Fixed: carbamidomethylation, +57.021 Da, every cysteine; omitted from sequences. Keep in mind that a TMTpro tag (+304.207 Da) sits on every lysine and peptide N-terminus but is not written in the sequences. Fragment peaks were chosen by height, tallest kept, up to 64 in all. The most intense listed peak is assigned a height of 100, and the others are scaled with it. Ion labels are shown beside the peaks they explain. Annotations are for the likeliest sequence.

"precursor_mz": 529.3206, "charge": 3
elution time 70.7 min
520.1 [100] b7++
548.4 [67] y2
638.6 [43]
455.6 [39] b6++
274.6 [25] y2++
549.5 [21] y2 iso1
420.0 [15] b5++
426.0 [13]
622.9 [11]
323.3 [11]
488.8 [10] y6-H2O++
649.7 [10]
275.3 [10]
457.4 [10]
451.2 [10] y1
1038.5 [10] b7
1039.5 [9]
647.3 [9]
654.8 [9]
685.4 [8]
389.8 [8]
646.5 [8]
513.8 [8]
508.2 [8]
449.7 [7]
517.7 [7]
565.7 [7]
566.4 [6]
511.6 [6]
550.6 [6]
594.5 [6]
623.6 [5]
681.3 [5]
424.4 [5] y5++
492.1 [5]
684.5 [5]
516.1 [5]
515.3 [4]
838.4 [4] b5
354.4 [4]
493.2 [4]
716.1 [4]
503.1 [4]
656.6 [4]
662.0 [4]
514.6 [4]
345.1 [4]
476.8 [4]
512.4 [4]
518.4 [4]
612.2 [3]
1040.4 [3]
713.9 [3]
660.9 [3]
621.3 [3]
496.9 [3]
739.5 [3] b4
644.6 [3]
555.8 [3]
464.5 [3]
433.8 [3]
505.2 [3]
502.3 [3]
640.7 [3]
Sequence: TSVFVAEPK
Estimated probability: 0.95
Error: +1.7 ppm | Bond coverage: 5 of 8 | Measured neutral mass: 1584.940 Da | Residues whose order the peaks leave open: T1-F4

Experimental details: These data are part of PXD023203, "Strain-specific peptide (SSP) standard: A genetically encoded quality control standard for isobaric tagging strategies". Sample species: Mus musculus. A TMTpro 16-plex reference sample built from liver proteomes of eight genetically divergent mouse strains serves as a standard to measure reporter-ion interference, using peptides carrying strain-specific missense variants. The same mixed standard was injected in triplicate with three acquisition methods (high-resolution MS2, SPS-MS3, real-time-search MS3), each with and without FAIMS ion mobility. The sample: material: liver; mixed channels: liver from 8 mouse strains (129S1/SvImJ, A/J, C57BL/6J, CAST/EiJ, NOD/ShiLtJ, NZO/HlLtJ, PWK/PhJ, WSB/EiJ). Protein digestion was performed with trypsin. Spectra from Orbitrap Eclipse, fragmentation method CID. Fragments were measured at unit resolution, so match them within 0.5 m/z.